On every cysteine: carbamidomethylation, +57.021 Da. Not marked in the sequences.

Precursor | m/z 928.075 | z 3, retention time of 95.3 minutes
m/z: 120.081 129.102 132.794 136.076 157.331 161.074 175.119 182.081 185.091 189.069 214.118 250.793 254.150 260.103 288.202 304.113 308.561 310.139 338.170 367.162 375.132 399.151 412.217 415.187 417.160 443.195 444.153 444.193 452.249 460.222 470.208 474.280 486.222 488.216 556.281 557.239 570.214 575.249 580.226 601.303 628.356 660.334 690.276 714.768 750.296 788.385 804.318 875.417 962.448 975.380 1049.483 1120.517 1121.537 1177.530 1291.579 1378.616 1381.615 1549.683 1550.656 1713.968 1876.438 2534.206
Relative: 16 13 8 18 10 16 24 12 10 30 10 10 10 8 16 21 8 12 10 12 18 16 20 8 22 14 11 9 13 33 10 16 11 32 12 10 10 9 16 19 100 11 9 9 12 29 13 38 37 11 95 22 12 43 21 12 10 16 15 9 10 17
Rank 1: GMEGLISPTEAM[Oxidation]GNSNGASSSCPGWLR, 99%
PTMs: oxidation on M12 | Chemical formula: C113H180N34O42S3 | Bond coverage: 17 of 26 | From protein: Serine/threonine-protein kinase Nek9 (NEK9, Q8TD19) | Protein positions: 787-813 | Organism: Homo sapiens | Order taken from the database: G1-M2, E3-G4, S7-M12, G13-N14, P23-G24
Interpreted peaks: a2 = 161.074, y1 = 175.119, int. SP = 185.091, b2 = 189.069, y2 = 288.202, b4 = 375.132, a5 = 460.222, b5-H2O = 470.208, y3 = 474.280, b5 = 488.216, b6 = 601.303, y5 = 628.356, y6 = 788.385, y7 = 875.417, y8 = 962.448, y9 = 1049.483, y10 = 1120.517, y11 = 1177.530, y12 = 1291.579, y13 = 1378.616, y15 = 1549.683

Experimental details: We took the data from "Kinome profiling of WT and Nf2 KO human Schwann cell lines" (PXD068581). The sample originates from Homo sapiens. Cell lysates (1 mg protein) enriched on multiplexed kinase inhibitor beads (MIB), eluted, reduced, alkylated, trypsin digested, desalted; nanoLC C18 120-min gradient, Orbitrap data-dependent HCD MS/MS. The sample: strain: hTERT ipn02.3 2lambda Schwann cell line; material: cultured Schwann cells; genotype: NF2 knockout; clone: NF2 knockout clone 3; medium: DMEM with 10% fetal bovine serum; extract: multiplexed kinase inhibitor bead (MIB) enrichment. Proteins were subjected to digestion with trypsin. Spectra from Q Exactive HF, fragmentation method HCD.